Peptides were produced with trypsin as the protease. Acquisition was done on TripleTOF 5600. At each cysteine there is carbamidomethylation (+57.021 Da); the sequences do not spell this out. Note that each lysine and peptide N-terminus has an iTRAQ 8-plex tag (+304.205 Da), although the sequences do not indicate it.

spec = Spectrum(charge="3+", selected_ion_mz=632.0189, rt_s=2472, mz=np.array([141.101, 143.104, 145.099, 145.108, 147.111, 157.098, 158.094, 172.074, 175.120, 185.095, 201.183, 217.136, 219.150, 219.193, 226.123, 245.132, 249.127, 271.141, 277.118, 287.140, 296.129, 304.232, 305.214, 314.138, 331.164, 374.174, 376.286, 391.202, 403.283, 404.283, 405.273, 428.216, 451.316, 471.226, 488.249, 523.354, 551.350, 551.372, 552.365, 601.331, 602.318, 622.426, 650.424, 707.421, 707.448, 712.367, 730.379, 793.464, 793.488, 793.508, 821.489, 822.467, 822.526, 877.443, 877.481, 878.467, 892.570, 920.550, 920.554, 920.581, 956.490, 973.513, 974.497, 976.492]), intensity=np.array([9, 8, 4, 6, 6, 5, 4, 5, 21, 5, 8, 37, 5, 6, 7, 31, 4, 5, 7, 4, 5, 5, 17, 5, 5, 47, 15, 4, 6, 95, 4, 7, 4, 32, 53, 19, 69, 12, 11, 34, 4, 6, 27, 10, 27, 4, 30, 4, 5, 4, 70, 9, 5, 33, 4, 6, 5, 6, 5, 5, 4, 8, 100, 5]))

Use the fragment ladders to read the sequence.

Precursor m/z = 632.0189, charge = 3+, neutral mass = 1893.035 Da.

y series (read from the C-terminus; start 19.018, water plus a proton):
y1 175.120: +156.102 = R
y3 391.202: +216.082 = a gap that may be D + T, or E + S (this step gives no order)
y4 488.249: +97.047 = P
y5 601.331: +113.082 = L/I
y6 730.379: +129.048 = E
y7 877.443: +147.064 = F
y8 974.497: +97.054 = P
Final y -> MH+: 919.55 = a gap of unknown composition

b series read N-terminus first; origin at a proton (1.007):
b1 404.283: +403.276 = V with the terminal +304.21
b2 551.350: +147.067 = F
b3 650.424: +99.074 = V
b4 707.448: +57.024 = G
b5 821.489: +114.041 = N
b6 920.550: +99.061 = V

That gives VFVGNVPFELP[216.082 Da]R; these steps do not settle the rest. L = Leu or Ile.

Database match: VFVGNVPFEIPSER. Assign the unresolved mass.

216.082: SE, 216.075 by calculation
Whole peptide: calculated 1893.030 Da, measured 1893.035.

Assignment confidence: almost certain
Peak assignments:
internal VG	157.098
y1-NH3	158.094
internal GN	172.074
y1	175.120
internal PS	185.095
internal PF-CO	217.136
internal PF	245.132
internal VGN	271.141
internal FE	277.118
y2-NH3	287.140
tag ion	305.214
internal PSE	314.138
y3-NH3	374.174
a1	376.286
y3	391.202
b1	404.283
y4-NH3	471.226
y4	488.249
a2	523.354
b2	551.350
y5	601.331
a3	622.426
b3	650.424
b4	707.448
y6-H2O	712.367
y6	730.379
a5	793.488
b5	821.489
y7	877.443
b6	920.550
y8-H2O	956.490
y8	974.497